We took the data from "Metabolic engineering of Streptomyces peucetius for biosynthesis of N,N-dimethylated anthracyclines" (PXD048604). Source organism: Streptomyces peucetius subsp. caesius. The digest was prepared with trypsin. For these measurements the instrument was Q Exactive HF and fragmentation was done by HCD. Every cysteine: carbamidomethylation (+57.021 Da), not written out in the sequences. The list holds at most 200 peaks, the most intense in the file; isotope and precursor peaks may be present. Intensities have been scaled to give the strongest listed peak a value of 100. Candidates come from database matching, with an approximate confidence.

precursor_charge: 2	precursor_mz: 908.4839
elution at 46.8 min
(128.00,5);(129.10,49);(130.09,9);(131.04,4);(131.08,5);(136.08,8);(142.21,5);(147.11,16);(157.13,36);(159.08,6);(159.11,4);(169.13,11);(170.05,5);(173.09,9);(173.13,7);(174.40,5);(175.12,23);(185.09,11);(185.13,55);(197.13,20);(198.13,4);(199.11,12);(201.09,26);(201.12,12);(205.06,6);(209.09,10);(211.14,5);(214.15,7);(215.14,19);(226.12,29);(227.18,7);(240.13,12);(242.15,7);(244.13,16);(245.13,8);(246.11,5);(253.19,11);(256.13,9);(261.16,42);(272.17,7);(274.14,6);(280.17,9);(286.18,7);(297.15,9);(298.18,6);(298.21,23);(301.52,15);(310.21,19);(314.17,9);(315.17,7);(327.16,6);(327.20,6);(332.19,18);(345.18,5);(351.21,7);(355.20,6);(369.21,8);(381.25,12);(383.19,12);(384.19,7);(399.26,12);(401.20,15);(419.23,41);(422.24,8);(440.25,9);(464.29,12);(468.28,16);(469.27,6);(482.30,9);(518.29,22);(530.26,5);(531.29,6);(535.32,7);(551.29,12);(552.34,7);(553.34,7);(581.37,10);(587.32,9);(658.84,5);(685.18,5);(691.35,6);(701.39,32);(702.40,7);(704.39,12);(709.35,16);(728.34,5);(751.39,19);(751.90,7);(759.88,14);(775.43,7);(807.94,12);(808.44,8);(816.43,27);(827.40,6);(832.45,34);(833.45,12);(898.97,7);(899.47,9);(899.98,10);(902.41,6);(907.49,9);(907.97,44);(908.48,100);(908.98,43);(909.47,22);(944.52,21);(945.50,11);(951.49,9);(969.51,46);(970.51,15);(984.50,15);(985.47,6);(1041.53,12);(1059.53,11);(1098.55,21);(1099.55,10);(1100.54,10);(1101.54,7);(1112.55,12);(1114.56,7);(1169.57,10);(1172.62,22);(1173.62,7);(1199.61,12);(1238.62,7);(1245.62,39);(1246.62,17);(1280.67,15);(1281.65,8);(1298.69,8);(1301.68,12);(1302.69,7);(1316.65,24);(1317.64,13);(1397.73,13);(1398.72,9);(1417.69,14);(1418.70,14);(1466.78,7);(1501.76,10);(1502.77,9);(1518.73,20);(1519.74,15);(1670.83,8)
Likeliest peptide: ALITTAFEHGASVVSANK, probability 99%
Calculated monoisotopic mass: 1814.9527 Da
Precursor mass error: +0.3 ppm
Matched intensity: 54%
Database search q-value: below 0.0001
Residues whose order the peaks leave open: A1-L2
Ions assigned: 129.10 y1-H2O+, 130.09 y1-NH3+, 131.08 internal AS-CO, 147.11 y1+, 157.13 a2+, 159.08 internal AS, 173.09 internal TA, 185.13 b2+, 197.13 internal IT-H2O, 215.14 internal IT, 227.18 internal LI, 244.13 y2-NH3+, 261.16 y2+, 286.18 internal SVV, 298.21 b3+, 315.17 y3-NH3+, 332.19 y3+, 381.25 b4-H2O+, 399.26 b4+, 419.23 y4+, 482.30 b5-H2O+, 518.29 y5+, 553.34 b6-H2O+, 658.84 y13++, 704.39 y7+, 709.35 y14++, 759.88 y15++, 775.43 y8+, 816.43 y16++, 832.45 y9+, 899.47 prec-H2O++, 908.48 prec++, 908.98 prec++ 13C, 951.49 y10-H2O+, 969.51 y10+, 970.51 y10+ 13C, 984.50 b9+, 1041.53 b10+, 1098.55 y11+, 1099.55 y11+ 13C, 1112.55 b11+, 1199.61 b12+, 1245.62 y12+, 1246.62 y12+ 13C, 1280.67 b13-H2O+, 1298.69 b13+, 1316.65 y13+, 1397.73 b14+, 1398.72 b14+ 13C, 1417.69 y14+, 1418.70 y14+ 13C, 1466.78 b15-H2O+, 1518.73 y15+, 1519.74 y15+ 13C
Likely also present: AEISLELDKNGLQVER/2 at m/z 907.49, with 175.12 y1+, 201.09 b2+, 314.17 b3+, 401.20 b4+, 531.29 y4+, 701.39 y6+